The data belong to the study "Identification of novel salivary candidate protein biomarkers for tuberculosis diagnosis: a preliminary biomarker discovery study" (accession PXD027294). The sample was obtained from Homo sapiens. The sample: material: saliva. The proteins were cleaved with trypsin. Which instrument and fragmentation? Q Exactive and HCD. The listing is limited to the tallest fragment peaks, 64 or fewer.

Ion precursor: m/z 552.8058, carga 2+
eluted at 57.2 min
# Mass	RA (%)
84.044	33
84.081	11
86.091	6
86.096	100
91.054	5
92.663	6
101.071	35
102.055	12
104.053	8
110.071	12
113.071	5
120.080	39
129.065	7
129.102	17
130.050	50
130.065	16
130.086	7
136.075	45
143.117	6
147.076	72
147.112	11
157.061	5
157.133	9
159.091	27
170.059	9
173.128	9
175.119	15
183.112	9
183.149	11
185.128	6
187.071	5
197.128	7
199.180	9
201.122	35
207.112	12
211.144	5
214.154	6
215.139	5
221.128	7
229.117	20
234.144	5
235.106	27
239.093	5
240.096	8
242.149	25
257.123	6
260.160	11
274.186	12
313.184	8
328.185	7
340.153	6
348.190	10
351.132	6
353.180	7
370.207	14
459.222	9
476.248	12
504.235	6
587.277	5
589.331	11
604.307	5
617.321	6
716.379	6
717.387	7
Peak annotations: 84.044 (Imm-Q-17) | 86.096 (Imm-L/I) | 101.071 (Imm-Q) | 129.065 (y(1)-18) | 130.050 (y(1)-17) | 136.075 (Imm-Y) | 147.076 (y(1)) | 207.112 (a(2)) | 235.106 (b(2)) | 242.149 (y(2)-18) | 260.160 (y(2)) | 313.184 (int(ALQ)) | 348.190 (b(3)) | 370.207 (y(3)-18) | 459.222 (b(4)-17) | 476.248 (b(4)) | 589.331 (b(5)) | 717.387 (b(6))
Proposed peptide: YALQLQQIQ
Assignment confidence: 0.99
Monoisotopic mass: 1103.5975 Da; Precursor error: -0.4 ppm; Share of listed intensity explained: 52%; Cleavages seen: 7 of 8; Protein: Keratin, type I cytoskeletal 13 (KRT13, P13646); Species: Homo sapiens; Neutral mass: 1103.597 Da; Stretches of unproven order: Y1-A2